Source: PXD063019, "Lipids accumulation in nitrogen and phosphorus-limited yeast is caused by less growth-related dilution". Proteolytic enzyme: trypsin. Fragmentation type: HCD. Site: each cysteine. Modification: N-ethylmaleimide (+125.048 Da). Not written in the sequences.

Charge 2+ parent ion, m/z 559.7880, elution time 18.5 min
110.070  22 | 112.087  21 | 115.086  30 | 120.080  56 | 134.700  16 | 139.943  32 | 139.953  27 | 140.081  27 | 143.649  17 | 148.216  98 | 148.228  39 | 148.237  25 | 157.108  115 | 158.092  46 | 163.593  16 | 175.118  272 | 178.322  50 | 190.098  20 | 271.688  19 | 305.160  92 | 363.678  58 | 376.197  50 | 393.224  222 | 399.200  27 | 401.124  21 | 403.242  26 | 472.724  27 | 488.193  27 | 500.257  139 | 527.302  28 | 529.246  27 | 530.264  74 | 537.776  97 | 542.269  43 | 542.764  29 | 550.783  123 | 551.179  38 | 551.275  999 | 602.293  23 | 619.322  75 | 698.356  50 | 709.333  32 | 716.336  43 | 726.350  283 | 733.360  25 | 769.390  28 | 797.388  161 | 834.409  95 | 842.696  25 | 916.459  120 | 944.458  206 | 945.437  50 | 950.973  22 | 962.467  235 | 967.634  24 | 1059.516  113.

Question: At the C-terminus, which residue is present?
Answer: Arginine [R].

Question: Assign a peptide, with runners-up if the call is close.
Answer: RQTNPEAFR
Assignment confidence: confident, 99%

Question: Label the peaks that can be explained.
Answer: [(551.275, "parent-NH3^2"), (726.350, "b6"), (175.118, "y1"), (962.467, "y8"), (393.224, "y3"), (944.458, "b8"), (797.388, "b7"), (500.257, "b4"), (550.783, "parent-H2O^2"), (916.459, "a8"), (157.108, "y1-H2O"), (834.409, "y7"), (305.160, "y2-NH3"), (619.322, "y5"), (363.678, "b6^2"), (120.080, "F immonium"), (698.356, "a6"), (945.437, "y8-NH3"), (376.197, "y3-NH3"), (158.092, "y1-NH3"), (716.336, "y6-NH3"), (709.333, "b6-NH3"), (769.390, "a7"), (399.200, "b7^2"), (733.360, "y6"), (602.293, "y5-NH3"), (112.087, "R-NH3 immonium")]

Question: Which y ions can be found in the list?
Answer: y1, y3, y5, y6, y7 and y8.

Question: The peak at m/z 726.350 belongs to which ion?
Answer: The signal at m/z 726.350 corresponds to b6, namely the first 6 residues (RQTNPE), charge 1+.